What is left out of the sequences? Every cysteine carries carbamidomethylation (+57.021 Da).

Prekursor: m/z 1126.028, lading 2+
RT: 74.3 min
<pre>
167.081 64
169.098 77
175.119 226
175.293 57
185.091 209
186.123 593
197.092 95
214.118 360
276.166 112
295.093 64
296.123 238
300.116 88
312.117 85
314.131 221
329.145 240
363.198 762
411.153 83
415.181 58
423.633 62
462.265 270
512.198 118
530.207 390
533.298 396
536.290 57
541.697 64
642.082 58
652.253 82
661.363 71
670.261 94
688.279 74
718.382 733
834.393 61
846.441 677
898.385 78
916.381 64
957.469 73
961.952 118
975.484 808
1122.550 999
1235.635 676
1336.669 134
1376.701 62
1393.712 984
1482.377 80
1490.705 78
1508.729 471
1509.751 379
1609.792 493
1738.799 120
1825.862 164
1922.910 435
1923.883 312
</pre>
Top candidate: NVDPSETDGTLFEQGQAVSTR, probability 99%
Modifications: none
Formula: C93H147N27O38
Calculated mass: 2250.0400 Da
Matched intensity: 91%
Bond coverage: 19 of 20
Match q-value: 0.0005
Explained peaks: 167.081 = int. PS-H2O, 175.119 = y1, 185.091 = int. PS, 186.123 = a2, 197.092 = b2-NH3, 214.118 = b2, 276.166 = y2, 296.123 = int. PSE-H2O, 300.116 = int. DPS, 312.117 = b3-NH3, 314.131 = int. PSE, 329.145 = b3, 363.198 = y3, 415.181 = int. PSET, 462.265 = y4, 530.207 = int. PSETD, 533.298 = y5, 661.363 = y6, 718.382 = y7, 846.441 = y8, 957.469 = y9-H2O, 961.952 = y18 2+, 975.484 = y9, 1122.550 = y10, 1235.635 = y11, 1336.669 = y12, 1393.712 = y13, 1490.705 = y14-H2O, 1508.729 = y14, 1509.751 = y14 13C, 1609.792 = y15, 1738.799 = y16, 1825.862 = y17, 1922.910 = y18, 1923.883 = y18 13C

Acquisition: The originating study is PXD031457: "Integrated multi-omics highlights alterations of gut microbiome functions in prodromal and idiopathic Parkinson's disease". Sample details: organism: human gut metagenome; material: feces. Enzymatic digestion was performed using trypsin. The mass spectrometer used for acquisition was Q Exactive HF.